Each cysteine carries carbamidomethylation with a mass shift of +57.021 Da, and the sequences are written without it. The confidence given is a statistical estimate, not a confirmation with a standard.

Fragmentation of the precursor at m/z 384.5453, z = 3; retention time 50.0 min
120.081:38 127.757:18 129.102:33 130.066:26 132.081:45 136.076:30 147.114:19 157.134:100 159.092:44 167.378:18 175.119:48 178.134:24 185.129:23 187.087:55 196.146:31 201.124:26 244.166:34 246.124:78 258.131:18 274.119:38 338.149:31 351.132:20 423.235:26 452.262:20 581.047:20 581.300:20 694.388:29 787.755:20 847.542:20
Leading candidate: ALSWLEAHPK
Certainty: 0.99
Intensity explained: 37%; Taxon: Proteus mirabilis
Ion assignments: 157.134: a2; 159.092: imm. W; 244.166: y2; 129.102: y1-H2O; 338.149: EAH internal; 694.388: y6; 185.129: b2; 581.300: y5; 452.262: y4; 147.114: y1

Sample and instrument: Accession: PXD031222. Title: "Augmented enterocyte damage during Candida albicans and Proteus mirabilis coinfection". Species in the dataset: Candida albicans and Proteus mirabilis HI4320. The sample: strain: HI4320; medium: KBM cell culture medium; treatment: none (unconditioned medium); time: 5 h. For digestion, trypsin was used. Acquisition instrument: Q Exactive HF.